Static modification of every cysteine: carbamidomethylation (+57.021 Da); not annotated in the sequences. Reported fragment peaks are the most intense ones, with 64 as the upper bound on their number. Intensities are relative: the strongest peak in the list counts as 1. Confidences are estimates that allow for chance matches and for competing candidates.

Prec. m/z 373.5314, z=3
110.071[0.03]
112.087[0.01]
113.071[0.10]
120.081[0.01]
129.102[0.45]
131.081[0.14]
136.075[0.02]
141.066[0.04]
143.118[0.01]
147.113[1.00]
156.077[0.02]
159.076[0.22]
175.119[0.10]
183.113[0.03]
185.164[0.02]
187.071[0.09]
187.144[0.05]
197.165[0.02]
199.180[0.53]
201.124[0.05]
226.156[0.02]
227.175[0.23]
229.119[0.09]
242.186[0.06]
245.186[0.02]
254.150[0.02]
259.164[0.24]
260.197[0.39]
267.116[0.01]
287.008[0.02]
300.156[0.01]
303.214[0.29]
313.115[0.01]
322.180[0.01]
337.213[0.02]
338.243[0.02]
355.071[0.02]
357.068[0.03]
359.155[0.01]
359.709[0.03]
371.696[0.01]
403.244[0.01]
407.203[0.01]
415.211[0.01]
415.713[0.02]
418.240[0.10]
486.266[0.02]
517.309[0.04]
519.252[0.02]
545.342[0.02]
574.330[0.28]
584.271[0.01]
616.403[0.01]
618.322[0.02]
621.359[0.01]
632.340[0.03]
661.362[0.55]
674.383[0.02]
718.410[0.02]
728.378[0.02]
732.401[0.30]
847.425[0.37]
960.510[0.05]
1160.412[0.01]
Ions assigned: 175.119 is y1 | 303.214 is y2 | 418.240 is y3 | 517.309 is y4 | 574.330 is y5 | 661.362 is y6 | 732.401 is y7 | 847.425 is y8 | 960.510 is y9 | 159.076 is b2 | 322.180 is y6-H2O²⁺ | 415.211 is y8-H2O²⁺ | 141.066 is b2-H2O | 254.150 is b3-H2O | 584.271 is b7-H2O | 131.081 is a2 | 300.156 is LDA internal | 359.155 is SGVD internal | 112.087 is R-NH3 immonium
Best match: GTLDASGVDKR (99%)
Molecular formula: C45H79N15O18
Calculated mass: 1117.5728 Da
Precursor error: -0.3 ppm
Bond coverage: 9 of 10
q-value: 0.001
Precursor neutral mass: 1117.572 Da

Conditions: Cleavage enzyme: trypsin. For these measurements the instrument was Orbitrap Exploris 480.